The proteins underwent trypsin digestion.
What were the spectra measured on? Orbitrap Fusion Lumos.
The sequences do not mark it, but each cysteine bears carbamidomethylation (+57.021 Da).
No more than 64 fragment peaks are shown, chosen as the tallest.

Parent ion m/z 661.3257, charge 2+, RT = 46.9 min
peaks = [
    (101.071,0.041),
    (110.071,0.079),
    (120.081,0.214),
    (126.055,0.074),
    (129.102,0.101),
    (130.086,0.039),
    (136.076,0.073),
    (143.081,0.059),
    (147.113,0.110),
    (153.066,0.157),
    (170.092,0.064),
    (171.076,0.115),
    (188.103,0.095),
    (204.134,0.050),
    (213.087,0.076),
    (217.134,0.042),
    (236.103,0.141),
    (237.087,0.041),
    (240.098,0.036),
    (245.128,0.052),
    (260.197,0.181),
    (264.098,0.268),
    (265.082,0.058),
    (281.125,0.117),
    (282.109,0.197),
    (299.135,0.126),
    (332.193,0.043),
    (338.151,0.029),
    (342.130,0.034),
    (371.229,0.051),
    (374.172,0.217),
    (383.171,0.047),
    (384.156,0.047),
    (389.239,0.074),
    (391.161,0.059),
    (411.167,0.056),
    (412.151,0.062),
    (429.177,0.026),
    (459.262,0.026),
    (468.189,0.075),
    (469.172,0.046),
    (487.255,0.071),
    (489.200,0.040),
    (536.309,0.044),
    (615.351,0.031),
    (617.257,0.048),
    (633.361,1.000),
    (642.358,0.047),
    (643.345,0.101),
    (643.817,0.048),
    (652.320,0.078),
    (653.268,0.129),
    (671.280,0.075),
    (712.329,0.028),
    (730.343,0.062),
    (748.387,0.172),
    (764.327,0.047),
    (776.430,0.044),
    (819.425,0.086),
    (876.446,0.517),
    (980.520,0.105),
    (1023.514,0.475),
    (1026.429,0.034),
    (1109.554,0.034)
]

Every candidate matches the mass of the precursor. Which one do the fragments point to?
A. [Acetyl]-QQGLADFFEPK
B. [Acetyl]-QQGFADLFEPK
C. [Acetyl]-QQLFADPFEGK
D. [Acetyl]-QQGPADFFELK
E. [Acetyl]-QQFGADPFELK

E. Matched b and y ions per candidate: 4 for A, 7 for B, 5 for C, 7 for D and 11 for E.

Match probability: 0.85
Assigned peaks: y1 147.113; y2 260.197; y3 389.239; y4 536.309; y5 633.361; y6 748.387; y7 819.425; y8 876.446; y9 1023.514; b1 171.076; b2 299.135; y1-H2O 129.102; y1-NH3 130.086; y3-H2O 371.229; y5-H2O 615.351; b2-H2O 281.125; b2-NH3 282.109; b3-NH3 429.177; b6-H2O 671.280; a1 143.081; precursor-H2O^2 652.320; int(DP) 213.087; int(PF-CO) 217.134; int(PF) 245.128; int(PFE) 374.172; int(FGAD) 391.161; int(PFEL) 487.255; int(DPFE) 489.200; imm Q 101.071; imm F 120.081